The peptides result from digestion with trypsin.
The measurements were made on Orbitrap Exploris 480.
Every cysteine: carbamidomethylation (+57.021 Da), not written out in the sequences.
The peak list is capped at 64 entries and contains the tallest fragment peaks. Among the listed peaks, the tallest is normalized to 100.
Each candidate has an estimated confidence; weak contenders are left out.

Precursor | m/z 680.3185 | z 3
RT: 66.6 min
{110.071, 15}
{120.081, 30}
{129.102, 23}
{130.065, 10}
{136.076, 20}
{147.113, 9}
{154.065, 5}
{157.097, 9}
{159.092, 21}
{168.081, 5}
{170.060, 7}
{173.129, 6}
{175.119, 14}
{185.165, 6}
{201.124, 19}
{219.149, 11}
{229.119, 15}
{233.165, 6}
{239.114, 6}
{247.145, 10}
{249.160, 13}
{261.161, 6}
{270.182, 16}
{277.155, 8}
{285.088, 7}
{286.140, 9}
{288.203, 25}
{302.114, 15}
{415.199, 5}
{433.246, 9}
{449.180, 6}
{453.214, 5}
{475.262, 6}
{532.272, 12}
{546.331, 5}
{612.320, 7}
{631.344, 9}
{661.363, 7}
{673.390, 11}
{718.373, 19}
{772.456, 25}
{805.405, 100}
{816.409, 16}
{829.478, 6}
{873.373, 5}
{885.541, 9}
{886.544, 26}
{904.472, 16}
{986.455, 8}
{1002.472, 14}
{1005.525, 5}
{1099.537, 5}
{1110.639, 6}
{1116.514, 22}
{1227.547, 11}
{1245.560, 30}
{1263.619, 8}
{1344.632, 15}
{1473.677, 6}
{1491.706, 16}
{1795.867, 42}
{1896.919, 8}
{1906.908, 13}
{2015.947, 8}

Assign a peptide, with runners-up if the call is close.
  WDFVFVENGEGFHNSVR, probability 0.99

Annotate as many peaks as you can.
ion	m/z
imm(H)	110.07
imm(F)	120.08
imm(W)	159.09
y1	175.12
b2	302.11
b3	449.18
y4	475.26
y5	612.32
y7	816.41
y9	1002.47
y10	1116.51
y11-H2O	1227.55
y11	1245.56
y12	1344.63
y13-H2O	1473.68
y13	1491.71